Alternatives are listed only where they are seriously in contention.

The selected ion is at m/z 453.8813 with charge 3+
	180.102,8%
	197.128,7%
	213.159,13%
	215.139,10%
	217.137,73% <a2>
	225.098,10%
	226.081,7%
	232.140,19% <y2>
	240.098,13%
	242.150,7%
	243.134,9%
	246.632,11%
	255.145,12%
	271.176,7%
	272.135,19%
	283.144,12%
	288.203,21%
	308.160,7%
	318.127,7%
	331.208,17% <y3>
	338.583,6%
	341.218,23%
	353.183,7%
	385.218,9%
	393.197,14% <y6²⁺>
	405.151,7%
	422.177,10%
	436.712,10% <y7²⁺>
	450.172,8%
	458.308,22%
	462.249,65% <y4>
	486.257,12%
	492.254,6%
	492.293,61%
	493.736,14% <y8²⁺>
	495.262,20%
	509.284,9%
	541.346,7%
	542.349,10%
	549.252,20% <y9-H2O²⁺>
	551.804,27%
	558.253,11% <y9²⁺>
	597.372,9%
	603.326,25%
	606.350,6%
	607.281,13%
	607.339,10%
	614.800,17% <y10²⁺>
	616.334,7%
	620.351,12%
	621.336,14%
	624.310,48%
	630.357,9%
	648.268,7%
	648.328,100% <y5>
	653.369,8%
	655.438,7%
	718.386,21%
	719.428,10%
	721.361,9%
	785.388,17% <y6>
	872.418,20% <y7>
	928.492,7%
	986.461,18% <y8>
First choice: MLENSHWMVGR
Estimated confidence: firm
Modifications: none | Elemental formula: C58H90N18O16S2 | Explained intensity: 39% | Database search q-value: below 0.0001 | Source protein: Uncharacterized protein (CT1804, Q8KBI3) | Measured neutral mass: 1358.622 Da

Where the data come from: Source organism: Chlorobaculum tepidum TLS. Conditions of this sample: material: whole cell lysate; time: 40 hours post incubation. Peptides were produced with trypsin as the protease. The peptide ions were fragmented by HCD.